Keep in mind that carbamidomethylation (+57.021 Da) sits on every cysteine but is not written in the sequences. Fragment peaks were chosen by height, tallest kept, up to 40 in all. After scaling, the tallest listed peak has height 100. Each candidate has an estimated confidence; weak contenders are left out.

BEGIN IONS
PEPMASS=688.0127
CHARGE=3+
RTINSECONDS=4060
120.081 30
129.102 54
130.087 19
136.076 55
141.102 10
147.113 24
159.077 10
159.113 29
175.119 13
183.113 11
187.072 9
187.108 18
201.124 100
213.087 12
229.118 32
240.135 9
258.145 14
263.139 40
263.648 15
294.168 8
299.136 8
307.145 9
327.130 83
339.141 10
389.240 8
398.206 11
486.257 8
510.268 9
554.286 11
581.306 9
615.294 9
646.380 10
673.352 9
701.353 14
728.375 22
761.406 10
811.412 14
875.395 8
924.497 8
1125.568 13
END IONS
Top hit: DLLSNHYMDVIDKEIEK - good, 90%
PTMs: none; Precursor mass error: +3.6 ppm; Matched intensity: 43%; Bonds covered: 5 of 16; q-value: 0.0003; Organism: Treponema denticola; Measured neutral mass: 2061.016 Da
Assignments: 147.113 (y1), 389.240 (y3), 646.380 (y5), 761.406 (y6), 229.118 (b2), 129.102 (y1-H2O), 130.087 (y1-NH3), 258.145 (y2-H2O), 201.124 (a2), 339.141 (internal SNH), 486.257 (internal IDKE), 136.076 (imm Y)

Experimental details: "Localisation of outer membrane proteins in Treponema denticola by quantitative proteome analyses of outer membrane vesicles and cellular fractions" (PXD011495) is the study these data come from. Species of origin: Treponema denticola ATCC 35405. Sample conditions: strain: ATCC 35405. The digestion used trypsin. Which instrument and fragmentation? Q Exactive and HCD.